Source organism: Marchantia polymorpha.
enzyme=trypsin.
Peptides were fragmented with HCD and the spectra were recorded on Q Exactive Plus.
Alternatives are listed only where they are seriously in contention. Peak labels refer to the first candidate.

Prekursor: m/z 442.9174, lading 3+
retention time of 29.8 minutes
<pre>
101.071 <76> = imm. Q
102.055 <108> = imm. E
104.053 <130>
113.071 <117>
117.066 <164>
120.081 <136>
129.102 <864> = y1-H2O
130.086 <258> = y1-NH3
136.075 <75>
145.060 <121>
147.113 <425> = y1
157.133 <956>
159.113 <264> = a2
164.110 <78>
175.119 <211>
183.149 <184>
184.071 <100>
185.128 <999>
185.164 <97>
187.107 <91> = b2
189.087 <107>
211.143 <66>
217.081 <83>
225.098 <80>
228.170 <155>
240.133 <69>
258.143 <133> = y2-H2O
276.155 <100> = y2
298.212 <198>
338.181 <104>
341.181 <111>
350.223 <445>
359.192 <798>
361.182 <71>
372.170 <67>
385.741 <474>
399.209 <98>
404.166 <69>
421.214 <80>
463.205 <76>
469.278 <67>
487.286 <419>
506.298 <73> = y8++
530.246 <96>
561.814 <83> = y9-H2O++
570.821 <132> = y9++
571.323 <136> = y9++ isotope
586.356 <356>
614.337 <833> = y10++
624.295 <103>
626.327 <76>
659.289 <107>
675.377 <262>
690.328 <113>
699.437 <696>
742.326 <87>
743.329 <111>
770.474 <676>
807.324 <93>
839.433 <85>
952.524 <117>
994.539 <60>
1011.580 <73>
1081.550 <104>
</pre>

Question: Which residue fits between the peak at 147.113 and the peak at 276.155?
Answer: The residue matching the gap of 129.042 is glutamate (E), residue mass 129.043.

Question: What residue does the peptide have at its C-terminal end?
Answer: K, lysine.

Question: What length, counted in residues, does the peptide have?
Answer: Peptide length = 11 residues.

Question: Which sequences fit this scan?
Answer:
1) VSEQQRPLLEK | very strong, 99%
Probably mixed in: IALVKPDK/2 at m/z 442.28, with b2 = 185.128 | b3 = 298.212 | y3 = 359.192 | y4 = 487.286 | y5 = 586.356 | y6 = 699.437 | y7 = 770.474